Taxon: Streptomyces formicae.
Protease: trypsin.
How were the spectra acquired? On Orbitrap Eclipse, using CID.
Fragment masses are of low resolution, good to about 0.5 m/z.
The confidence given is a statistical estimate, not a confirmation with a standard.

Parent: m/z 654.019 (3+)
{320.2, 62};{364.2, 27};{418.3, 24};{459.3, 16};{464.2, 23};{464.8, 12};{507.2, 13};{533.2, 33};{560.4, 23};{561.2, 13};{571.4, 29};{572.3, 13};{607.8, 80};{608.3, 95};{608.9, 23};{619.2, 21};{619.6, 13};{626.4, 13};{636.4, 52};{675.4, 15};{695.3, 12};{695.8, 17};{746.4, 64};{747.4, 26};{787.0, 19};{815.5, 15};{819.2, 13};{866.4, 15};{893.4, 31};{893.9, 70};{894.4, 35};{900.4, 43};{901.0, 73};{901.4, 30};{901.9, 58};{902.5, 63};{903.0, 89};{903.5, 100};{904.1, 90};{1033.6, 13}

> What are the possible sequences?
[TMTpro]-AALADASEAERPGLER
Probability correct: 99%

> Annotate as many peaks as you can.
364.2 (y6++); 464.2 (y8++); 560.4 (b3); 571.4 (y5); 607.8 (y11++); 695.8 (b11++); 746.4 (b5); 747.4 (b5 isotope); 893.9 (b15++); 1033.6 (b8)

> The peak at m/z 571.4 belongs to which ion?
Ion y5 is the peak at m/z 571.4: the last 5 residues (PGLER), charge 1+.

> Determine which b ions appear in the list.
b3, b5, b8, b11 and b15.